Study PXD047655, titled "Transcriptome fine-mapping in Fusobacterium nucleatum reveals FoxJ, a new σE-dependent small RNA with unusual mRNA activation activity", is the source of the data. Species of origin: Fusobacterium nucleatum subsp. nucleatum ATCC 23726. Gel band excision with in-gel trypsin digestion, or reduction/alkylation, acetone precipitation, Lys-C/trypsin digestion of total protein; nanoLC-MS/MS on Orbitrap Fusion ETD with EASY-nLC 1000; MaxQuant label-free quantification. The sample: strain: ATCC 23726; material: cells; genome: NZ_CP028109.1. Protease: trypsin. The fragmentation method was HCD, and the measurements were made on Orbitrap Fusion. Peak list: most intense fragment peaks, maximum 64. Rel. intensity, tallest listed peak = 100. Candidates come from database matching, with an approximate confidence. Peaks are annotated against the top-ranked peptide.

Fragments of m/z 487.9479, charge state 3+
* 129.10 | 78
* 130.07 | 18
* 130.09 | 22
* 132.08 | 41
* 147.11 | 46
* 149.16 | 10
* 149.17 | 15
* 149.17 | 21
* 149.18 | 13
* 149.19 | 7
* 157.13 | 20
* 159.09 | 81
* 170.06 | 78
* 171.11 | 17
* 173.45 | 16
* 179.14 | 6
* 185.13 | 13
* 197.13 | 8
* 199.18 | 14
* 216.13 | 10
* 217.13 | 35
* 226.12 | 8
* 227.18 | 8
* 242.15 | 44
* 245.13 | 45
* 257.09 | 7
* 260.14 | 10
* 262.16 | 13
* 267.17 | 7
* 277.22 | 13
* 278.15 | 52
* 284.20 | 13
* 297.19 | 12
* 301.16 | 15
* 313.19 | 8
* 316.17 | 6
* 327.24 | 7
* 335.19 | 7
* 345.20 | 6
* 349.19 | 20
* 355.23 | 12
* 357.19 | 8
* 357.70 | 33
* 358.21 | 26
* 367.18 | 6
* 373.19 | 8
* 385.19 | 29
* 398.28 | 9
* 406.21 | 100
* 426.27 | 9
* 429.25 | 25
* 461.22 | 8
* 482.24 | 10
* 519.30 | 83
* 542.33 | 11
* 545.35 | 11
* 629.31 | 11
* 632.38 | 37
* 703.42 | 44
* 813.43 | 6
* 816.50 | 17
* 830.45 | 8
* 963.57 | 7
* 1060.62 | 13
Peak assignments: 147.11 y1, 278.15 y2, 349.19 y3, 406.21 y4, 519.30 y5, 632.38 y6, 703.42 y7, 816.50 y8, 963.57 y9, 1060.62 y10, 830.45 b7, 129.10 y1-H2O, 130.09 y1-NH3, 260.14 y2-H2O, 385.19 b3-NH3, 482.24 b4-NH3, 629.31 b5-NH3, 813.43 b7-NH3, 157.13 int(LA-CO), 171.11 int(LG), 185.13 int(LA), 199.18 int(LL-CO), 216.13 int(SK), 217.13 int(PF-CO), 227.18 int(LL), 242.15 int(LGA), 245.13 int(PF), 284.20 int(LLG), 313.19 int(SKP), 355.23 int(ALLG), 358.21 int(PFL), 373.19 int(LGAM), 429.25 int(PFLA), 542.33 int(PFLAL), 159.09 immonium W
Potential peptides: {"WSKPFLALLGAMK": "99%"}
Elemental formula: C71H112N16O15S | Precursor error: +0.3 ppm | Matched intensity: 70% | Bonds covered: 10 of 12 | Species: Fusobacterium nucleatum | Observed mass: 1460.822 Da | Order taken from the database: W1-K3